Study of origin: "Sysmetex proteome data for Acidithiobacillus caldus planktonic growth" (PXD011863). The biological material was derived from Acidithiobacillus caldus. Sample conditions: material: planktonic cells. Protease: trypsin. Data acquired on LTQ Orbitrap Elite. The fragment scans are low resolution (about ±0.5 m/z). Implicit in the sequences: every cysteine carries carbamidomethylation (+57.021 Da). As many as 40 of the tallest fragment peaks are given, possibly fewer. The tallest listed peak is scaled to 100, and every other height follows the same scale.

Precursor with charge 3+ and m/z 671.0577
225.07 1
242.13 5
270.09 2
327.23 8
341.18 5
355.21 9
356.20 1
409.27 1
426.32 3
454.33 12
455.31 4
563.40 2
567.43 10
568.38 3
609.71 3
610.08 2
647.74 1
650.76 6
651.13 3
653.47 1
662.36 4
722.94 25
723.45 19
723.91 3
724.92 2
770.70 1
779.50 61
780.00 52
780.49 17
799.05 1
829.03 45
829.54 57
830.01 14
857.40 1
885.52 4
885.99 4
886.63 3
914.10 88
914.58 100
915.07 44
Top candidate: AIGLVLPELEGKLDGFAIR (fairly confident, 90%)
Modifications: none; Elemental formula: C93H155N23O26; Monoisotopic mass: 2010.1514 Da; Bonds covered: 6 of 18; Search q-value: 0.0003; Neutral mass: 2010.151 Da
Annotation:
914.10	y17 2+
779.50	y14 2+
829.03	y15 2+
722.94	y13 2+
454.33	b5
567.43	b6
355.21	b4
327.23	a4
341.18	y3-H2O
242.13	b3
885.52	y16 2+
455.31	b5 isotope
426.32	a5
568.38	b6 isotope
563.40	y5
356.20	b4 isotope